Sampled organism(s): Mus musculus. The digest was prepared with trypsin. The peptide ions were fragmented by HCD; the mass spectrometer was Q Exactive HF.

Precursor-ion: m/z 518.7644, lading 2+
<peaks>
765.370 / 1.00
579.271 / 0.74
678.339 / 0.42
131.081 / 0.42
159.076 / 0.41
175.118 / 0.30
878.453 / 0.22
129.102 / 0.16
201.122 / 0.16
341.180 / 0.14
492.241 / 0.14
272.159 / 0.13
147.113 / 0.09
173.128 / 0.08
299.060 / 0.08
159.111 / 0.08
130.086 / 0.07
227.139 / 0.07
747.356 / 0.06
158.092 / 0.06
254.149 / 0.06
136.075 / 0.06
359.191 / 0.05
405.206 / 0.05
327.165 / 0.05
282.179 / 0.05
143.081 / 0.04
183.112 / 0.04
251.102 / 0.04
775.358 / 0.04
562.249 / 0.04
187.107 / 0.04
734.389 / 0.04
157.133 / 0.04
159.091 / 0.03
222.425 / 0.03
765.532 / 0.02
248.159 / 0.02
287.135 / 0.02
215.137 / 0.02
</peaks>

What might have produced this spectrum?
SALSVSSTER
Reliability: 0.99

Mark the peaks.
131.081 a2, 158.092 y1-17, 159.076 b2, 159.111 internal SV-28, 173.128 internal LS-28, 175.118 y1, 183.112 internal LS-18, 187.107 internal SV, 201.122 internal LS, 254.149 b3-18, 272.159 b3, 287.135 y2-17, 341.180 b4-18, 359.191 b4, 405.206 y3, 492.241 y4, 562.249 y5-17, 579.271 y5, 678.339 y6, 747.356 y7-18, 765.370 y7, 878.453 y8

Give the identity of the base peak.
m/z 765.370: y7, the last 7 residues (SVSSTER), charge 1+.

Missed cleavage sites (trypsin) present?
Missed sites: 0.

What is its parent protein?
Scm polycomb group protein like 2 (Scml2, B1AVB3), residues 609 to 618.

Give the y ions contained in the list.
y1, y3, y4, y5, y6, y7 and y8.